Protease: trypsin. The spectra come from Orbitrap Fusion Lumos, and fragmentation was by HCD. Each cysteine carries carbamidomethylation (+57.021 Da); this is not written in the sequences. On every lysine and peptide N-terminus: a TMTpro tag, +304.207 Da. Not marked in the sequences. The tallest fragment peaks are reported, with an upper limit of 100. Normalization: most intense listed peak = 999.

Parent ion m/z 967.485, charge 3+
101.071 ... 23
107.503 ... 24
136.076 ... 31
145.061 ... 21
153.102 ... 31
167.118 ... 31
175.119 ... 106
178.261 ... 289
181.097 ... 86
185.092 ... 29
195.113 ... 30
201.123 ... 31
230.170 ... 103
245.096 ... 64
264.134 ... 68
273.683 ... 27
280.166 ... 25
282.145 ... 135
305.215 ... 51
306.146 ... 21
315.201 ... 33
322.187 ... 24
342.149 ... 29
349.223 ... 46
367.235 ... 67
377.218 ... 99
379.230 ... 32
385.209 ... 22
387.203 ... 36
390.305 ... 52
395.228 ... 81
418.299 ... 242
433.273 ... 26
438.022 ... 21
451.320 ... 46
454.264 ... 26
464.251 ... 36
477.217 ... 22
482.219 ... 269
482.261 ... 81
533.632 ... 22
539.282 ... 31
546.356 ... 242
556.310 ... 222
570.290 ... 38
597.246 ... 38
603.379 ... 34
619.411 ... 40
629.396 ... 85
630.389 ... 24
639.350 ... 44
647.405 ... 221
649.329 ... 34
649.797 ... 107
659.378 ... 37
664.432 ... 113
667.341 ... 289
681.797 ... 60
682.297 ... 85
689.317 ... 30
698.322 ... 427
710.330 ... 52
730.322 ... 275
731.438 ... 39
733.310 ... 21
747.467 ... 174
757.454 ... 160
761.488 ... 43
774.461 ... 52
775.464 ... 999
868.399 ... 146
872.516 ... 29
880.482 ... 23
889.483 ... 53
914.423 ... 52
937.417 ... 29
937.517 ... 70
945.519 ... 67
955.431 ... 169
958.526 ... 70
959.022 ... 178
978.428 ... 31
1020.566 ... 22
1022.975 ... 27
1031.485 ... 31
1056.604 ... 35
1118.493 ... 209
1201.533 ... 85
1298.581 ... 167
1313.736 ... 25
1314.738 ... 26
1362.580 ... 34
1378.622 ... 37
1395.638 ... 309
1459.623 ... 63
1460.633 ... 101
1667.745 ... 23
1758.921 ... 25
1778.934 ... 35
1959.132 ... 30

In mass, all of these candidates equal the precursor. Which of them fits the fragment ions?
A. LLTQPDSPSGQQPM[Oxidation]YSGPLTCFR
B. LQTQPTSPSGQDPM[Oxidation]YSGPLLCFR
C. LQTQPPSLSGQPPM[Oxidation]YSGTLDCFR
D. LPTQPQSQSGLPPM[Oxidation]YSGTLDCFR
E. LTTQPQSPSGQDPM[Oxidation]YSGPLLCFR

LQTQPPSLSGQPPM[Oxidation]YSGTLDCFR, option C. Matched b and y ions by option: 4 for A, 8 for B, 19 for C, 14 for D and 4 for E.

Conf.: 0.99
Identified fragments: y1 = 175.12 | y2 = 322.19 | y3 = 482.22 | y4 = 597.25 | y5 = 710.33 | y7 = 868.40 | y8 = 955.43 | y9 = 1118.49 | y11 = 1362.58 | y11 2+ = 681.80 | y12 = 1459.62 | y12 2+ = 730.32 | b1 = 418.30 | b2 = 546.36 | b3 = 647.41 | b4 = 775.46 | b5 = 872.52 | b7 = 1056.60 | b10 = 1313.74 | y8-H2O = 937.42 | y10-CH4SO = 1201.53 | y11-CH4SO = 1298.58 | y11-CH4SO 2+ = 649.80 | y12-CH4SO = 1395.64 | y12-CH4SO 2+ = 698.32 | y15-CH4SO = 1667.75 | b3-H2O = 629.40 | b4-H2O = 757.45 | a1 = 390.31 | a3 = 619.41 | a4 = 747.47 | int(SG) = 145.06 | int(PP-CO) = 167.12 | int(PS) = 185.09 | int(PP) = 195.11 | int(SL) = 201.12 | int(PM[Oxidation]) = 245.10 | int(PPS-H2O) = 264.13 | int(PPS) = 282.15 | int(PPM[Oxidation]) = 342.15 | int(PSLS) = 385.21 | int(PPSL) = 395.23 | int(PPSLS) = 482.26 | int(PPSLSG) = 539.28 | int(PSLSGQ) = 570.29 | imm(Q) = 101.07 | imm(Y) = 136.08 | intact tag = 305.22 | y11 2+ isotope = 682.30 | b10 isotope = 1314.74 | y12 isotope = 1460.63